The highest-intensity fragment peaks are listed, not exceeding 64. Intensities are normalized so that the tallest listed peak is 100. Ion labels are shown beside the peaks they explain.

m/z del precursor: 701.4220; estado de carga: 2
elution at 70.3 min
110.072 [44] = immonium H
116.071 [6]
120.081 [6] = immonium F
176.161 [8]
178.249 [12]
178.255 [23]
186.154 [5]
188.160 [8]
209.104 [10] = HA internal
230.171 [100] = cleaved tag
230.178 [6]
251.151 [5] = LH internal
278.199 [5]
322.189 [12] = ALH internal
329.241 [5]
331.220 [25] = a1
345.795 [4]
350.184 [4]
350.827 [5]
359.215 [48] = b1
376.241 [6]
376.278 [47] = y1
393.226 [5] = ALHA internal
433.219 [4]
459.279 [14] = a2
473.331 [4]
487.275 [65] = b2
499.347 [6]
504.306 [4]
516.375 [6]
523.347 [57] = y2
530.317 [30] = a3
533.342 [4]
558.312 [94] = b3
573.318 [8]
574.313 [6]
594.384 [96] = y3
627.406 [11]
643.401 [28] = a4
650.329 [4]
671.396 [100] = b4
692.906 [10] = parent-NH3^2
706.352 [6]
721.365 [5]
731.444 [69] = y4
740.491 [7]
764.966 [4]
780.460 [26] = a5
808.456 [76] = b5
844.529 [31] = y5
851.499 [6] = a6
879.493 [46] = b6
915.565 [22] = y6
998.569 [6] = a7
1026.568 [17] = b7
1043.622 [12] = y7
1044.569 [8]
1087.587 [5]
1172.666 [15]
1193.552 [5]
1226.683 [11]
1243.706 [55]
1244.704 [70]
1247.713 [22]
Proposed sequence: (+229.16)-EQALHAFK(+229.16)
Conf.: almost certain, 99%
Modified residues: a TMT 6/10/11-plex tag on the N-terminus and a TMT 6/10/11-plex tag on K8
Formula: C59[13C]8H106N14[15N]2O16
Theoretical neutral mass: 1400.8182 Da
Bonds covered: 7 of 7
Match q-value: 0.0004
Organism: Desulfitobacterium hafniense
Residues whose order the peaks leave open: none

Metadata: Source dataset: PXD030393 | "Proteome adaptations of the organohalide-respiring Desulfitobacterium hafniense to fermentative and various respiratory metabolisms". Organism: Desulfitobacterium hafniense DCB-2. Cell pellets sonicated, SDS-solubilised, FASP digestion with Lys-C/trypsin, TMT10plex labelling, pooled, OFF-Gel fractionation into 12 fractions; nano RP C18 LC on Orbitrap Fusion Lumos, top-speed DDA with HCD. Sample details: strain: DCB-2; material: cells; extract: OFF-Gel peptide fraction; fraction: 09. Protease for the digest: trypsin. MS/MS on Orbitrap Fusion Lumos, fragmentation by HCD.